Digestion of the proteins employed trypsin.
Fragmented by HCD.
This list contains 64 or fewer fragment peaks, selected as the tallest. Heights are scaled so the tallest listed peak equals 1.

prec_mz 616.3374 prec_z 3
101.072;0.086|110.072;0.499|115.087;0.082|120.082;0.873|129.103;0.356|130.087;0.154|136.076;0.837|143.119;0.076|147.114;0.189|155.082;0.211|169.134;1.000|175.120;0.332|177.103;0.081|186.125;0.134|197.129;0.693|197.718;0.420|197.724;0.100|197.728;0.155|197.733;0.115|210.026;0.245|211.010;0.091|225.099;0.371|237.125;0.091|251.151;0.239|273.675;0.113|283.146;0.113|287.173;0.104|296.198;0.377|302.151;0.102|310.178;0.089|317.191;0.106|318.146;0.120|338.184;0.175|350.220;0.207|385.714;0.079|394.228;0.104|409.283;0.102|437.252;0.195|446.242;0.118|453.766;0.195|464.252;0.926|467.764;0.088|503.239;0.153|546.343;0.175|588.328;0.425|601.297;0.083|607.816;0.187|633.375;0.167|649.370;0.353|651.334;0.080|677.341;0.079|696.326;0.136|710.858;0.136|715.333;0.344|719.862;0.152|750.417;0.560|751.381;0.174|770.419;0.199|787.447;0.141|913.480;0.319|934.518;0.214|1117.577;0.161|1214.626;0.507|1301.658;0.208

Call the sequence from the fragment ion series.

The precursor's neutral mass is 1845.990 Da, given m/z 616.3374 and charge 3+.

Reading the y ions from the C-terminus, with water plus a proton (19.018) as the start:
y1 147.114: +128.096 = K
y2 310.178: +163.064 = Y
y4 464.252: +154.074 = a gap that may be G + P (this step gives no order)
y6 649.370: +185.118 = a gap that may be G + K (this step gives no order)
y7 750.417: +101.047 = T
y8 913.480: +163.063 = Y
y10 1117.577: +204.097 = a gap that may be F + G (this step gives no order)
y11 1214.626: +97.049 = P
y12 1301.658: +87.032 = S
Subtract the last y ion from the whole peptide (MH+): 545.34 = residues left unassigned

b series, N-terminal end first, starting from the mass of a proton (1.007):
b2 197.129: +196.122 = a gap that may be P + V (this step gives no order)
b3 296.198: +99.069 = V
b4 409.283: +113.085 = L/I
b5 546.343: +137.060 = H
b6 633.375: +87.032 = S
b8 787.447: +154.072 = a gap that may be G + P (this step gives no order)
b9 934.518: +147.071 = F

Given the precursor mass, the b ion at 787.447 and the y ion at 1117.577 break bonds that are 57.02 apart: G

Result: [196.122]VLHSPGFYT[185.118][154.074]YK, incomplete where a mass is shown. L stands for leucine or isoleucine, which have the same mass.

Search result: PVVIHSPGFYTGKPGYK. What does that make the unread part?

196.122: PV, 196.121 by calculation
185.118: GK, 185.116 by calculation
154.074: PG, 154.074 by calculation
Calculated mass 1845.978 Da; observed 1845.990 Da.

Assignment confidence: 0.99
Ions assigned: 147.114 is y1; 310.178 is y2; 464.252 is y4; 649.370 is y6; 750.417 is y7; 913.480 is y8; 1117.577 is y10; 1214.626 is y11; 607.816 is y11++; 1301.658 is y12; 651.334 is y12++; 719.862 is y13++; 197.129 is b2; 296.198 is b3; 409.283 is b4; 546.343 is b5; 273.675 is b5++; 633.375 is b6; 317.191 is b6++; 787.447 is b8; 394.228 is b8++; 934.518 is b9; 467.764 is b9++; 129.103 is y1-H2O; 130.087 is y1-NH3; 446.242 is y4-H2O; 710.858 is y13-H2O++; 169.134 is a2; 155.082 is int(PG); 186.125 is int(GK); 225.099 is int(HS); 251.151 is int(IH); 287.173 is int(TGK); 302.151 is int(PGF); 318.146 is int(PGY); 338.184 is int(IHS); 350.220 is int(VIH); 437.252 is int(VIHS); 110.072 is immonium H; 120.082 is immonium F; 136.076 is immonium Y